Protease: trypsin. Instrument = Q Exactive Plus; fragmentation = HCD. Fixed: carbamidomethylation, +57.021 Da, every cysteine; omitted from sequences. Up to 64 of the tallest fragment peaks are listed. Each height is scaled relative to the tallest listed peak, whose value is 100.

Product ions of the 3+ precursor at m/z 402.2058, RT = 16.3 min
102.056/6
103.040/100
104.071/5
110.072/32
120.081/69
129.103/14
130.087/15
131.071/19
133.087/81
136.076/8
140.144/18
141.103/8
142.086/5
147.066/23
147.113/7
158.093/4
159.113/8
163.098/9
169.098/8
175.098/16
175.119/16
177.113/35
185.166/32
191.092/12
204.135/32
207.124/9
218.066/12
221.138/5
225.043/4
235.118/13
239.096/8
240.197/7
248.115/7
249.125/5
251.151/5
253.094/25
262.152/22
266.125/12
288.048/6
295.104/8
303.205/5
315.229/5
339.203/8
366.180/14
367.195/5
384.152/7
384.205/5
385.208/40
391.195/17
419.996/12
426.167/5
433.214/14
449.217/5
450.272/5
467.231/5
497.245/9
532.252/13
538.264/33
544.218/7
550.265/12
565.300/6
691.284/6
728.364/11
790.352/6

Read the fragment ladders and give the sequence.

Charge 3+ and m/z 402.2058 put the neutral mass of the precursor at 1203.596 Da.

y series, C-terminal end first, starting from the mass of water plus a proton (19.018):
y1 175.119: +156.101 = R
y2 262.152: +87.033 = S
y3 391.195: +129.043 = E
y4 538.264: +147.069 = F
Remaining mass between the last y ion and MH+: 666.34 = a stretch of undetermined residues

We read the b series from the N-terminus, starting from a proton (1.007):
b2 253.094: +252.087 = a mass that would fit D + H
b3 366.180: +113.086 = L/I
b4 467.231: +101.051 = T

The complement of y 538.264 lies 200.12 from b 467.231: a mass that would fit L/I + S, or T + V

So far the sequence reads [gap 252.087]LT[gap 200.12]FESR, with masses in place of the unread parts. L is written for L/I.

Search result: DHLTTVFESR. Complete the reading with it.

DH accounts for the 252.087 gap (calc. 252.086).
TV accounts for the 200.12 gap (calc. 200.116).
Peptide mass: 1203.588 Da (calculated).

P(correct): 0.99
Ion assignments: 102.056 imm E; 110.072 imm H; 120.081 imm F; 158.093 y1-17; 175.119 y1; 253.094 b2; 262.152 y2; 366.180 b3; 391.195 y3; 449.217 b4-18; 467.231 b4; 538.264 y4; 550.265 b5-18